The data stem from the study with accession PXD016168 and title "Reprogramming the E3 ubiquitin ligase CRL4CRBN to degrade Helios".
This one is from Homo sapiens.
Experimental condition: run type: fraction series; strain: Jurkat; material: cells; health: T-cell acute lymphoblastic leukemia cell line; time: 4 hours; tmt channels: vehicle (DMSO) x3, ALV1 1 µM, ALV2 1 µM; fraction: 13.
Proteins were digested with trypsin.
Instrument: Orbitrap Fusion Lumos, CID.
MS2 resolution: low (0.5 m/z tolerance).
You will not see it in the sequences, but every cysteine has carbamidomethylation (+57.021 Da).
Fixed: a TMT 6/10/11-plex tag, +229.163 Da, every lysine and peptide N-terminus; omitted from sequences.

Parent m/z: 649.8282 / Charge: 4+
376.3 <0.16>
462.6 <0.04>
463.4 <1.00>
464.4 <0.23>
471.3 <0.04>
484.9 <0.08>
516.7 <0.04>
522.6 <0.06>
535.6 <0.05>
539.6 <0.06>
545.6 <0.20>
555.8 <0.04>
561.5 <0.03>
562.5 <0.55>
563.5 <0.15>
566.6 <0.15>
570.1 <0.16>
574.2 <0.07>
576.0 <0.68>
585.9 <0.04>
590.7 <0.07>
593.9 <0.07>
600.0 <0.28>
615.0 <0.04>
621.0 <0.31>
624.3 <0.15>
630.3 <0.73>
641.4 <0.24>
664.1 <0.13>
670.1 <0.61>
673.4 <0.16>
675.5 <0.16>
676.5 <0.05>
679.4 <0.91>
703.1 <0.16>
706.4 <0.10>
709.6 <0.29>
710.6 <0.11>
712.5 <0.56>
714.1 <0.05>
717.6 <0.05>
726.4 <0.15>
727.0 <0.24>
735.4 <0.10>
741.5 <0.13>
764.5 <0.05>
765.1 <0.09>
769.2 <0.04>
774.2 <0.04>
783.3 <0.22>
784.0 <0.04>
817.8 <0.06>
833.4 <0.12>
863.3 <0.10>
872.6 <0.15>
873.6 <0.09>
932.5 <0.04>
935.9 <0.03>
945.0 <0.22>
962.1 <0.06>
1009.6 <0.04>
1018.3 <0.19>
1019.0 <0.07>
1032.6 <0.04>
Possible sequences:
  CLATPCHTSGHICYFVSK, 0.99
Modified residues: only the fixed ones
Chemical formula: C108[13C]8H180N28[15N]2O31S3
Explained intensity: 59%
Bonds covered: 11 of 17
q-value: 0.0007
Organism: Homo sapiens
Measured neutral mass: 2595.284 Da
Stretches of unproven order: C1-T4, P5-C6, S9-H11
Fragment ions:
376.3 y1
463.4 y2
464.4 y2 13C
562.5 y3
563.5 y3 13C
576.0 b13 3+
585.9 b8 2+
630.3 b14 3+
675.5 b4
676.5 b4 13C
679.4 b15 3+
709.6 y4
710.6 y4 13C
712.5 b16 3+
714.1 y10 2+
726.4 b11 2+
764.5 y11 2+
783.3 b12 2+
833.4 y12 2+
872.6 y5
873.6 y5 13C
932.5 b6
1018.3 b15 2+
1032.6 y6